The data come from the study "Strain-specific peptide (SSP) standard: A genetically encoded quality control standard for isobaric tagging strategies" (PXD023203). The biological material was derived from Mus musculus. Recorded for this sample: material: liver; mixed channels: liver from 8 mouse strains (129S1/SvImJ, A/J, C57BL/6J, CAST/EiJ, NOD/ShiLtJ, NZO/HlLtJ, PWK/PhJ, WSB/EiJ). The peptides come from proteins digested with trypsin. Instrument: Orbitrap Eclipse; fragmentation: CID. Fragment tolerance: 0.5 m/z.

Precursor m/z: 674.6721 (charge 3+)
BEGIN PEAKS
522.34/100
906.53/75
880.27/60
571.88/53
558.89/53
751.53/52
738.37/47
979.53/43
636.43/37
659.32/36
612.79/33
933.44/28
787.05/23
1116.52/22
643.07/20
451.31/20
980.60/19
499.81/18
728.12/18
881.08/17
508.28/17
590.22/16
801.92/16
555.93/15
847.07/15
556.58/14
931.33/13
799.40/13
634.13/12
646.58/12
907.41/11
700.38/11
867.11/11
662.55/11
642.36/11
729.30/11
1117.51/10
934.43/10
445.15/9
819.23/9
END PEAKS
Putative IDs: {"[TMTpro]-DGFNPAHVEAGLYGS[Formyl]R": 0.80}
Precursor neutral mass: 2020.994 Da
Peaks accounted for: 751.53 y_7, 979.53 y_9, 1116.52 y_10, 558.89 y_10^2+, 643.07 y_12^2+, 801.92 y_15^2+, 738.37 b_4, 906.53 b_6, 522.34 b_7^2+, 571.88 b_8^2+, 636.43 b_9^2+, 867.11 b_14^2+, 907.41 b_6 13C, 980.60 y_9 13C, 1117.51 y_10 13C